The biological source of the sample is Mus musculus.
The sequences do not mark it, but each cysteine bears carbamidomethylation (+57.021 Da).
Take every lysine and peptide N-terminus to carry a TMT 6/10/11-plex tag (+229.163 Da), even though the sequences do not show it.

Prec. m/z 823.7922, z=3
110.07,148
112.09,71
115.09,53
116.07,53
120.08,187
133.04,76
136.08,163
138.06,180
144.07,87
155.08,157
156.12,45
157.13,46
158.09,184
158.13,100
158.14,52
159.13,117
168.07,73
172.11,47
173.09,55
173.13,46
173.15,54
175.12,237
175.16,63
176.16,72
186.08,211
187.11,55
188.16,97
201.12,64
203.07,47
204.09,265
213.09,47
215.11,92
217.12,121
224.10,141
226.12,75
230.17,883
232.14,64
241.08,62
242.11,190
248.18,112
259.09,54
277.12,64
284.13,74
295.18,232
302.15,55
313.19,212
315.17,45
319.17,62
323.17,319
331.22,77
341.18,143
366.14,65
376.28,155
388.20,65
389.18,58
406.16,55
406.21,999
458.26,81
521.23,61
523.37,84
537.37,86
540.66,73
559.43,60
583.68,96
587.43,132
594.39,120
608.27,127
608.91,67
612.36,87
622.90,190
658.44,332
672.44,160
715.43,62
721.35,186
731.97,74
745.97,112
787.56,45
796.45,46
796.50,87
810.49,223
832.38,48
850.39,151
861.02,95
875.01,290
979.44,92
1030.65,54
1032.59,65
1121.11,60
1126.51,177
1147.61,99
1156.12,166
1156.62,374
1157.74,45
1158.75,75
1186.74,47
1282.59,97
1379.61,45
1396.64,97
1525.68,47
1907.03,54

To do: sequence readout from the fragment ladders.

The neutral mass calculated from the precursor m/z 823.7922 and charge 3+ is 2468.355 Da.

Beginning at water plus a proton (19.018), read the y ions from the C-terminus:
y1 175.12: +156.10 = R
y2 232.14: +57.02 = G
y3 319.17: +87.03 = S
y4 406.21: +87.04 = S
y5 521.23: +115.02 = perhaps D
y6 608.27: +87.04 = S
y7 721.35: +113.08 = L/I
y8 850.39: +129.04 = E
y9 979.44: +129.05 = E
y10 1126.51: +147.07 = F
y12 1282.59: +156.08 = a gap, perhaps G + V
y13 1396.64: +114.05 = N
y14 1525.68: +129.04 = E
MH+ exceeds the last y ion by 943.68, corresponding to perhaps K(+229.16) + K(+229.16), after taking off the terminal +229.16

From these steps alone: {943.68}EN{156.08}FEELS{115.02}SSGR. Any L could be I.

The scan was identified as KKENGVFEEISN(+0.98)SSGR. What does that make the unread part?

- (+229.16)-K(+229.16)K(+229.16): calculated 943.679, observed 943.68
- GV: calculated 156.090, observed 156.08
- N(+0.98): calculated 115.027, observed 115.02
The peptide's calculated mass is 2468.348 Da.

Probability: 0.99
Peak assignments: imm. R-NH3 (112.09), imm. F (120.08), y_1-NH3 (158.09), y_1 (175.12), y_2-NH3 (215.11), whole tag (230.17), y_2 (232.14), y_3-NH3 (302.15), y_3 (319.17), y_4-H2O (388.20), y_4-NH3 (389.18), int FEE (406.16), y_4 (406.21), y_5 (521.23), b_3++ (537.37), a_1 (559.43), b_1 (587.43), b_4++ (594.39), y_6 (608.27), b_5++ (622.90), b_6++ (672.44), y_7 (721.35), b_7++ (745.97), b_8++ (810.49), y_8-H2O (832.38), y_8 (850.39), b_9++ (875.01), y_9 (979.44), b_12++ (1032.59), y_10 (1126.51), y_12 (1282.59), y_13-NH3 (1379.61), y_13 (1396.64), y_14 (1525.68)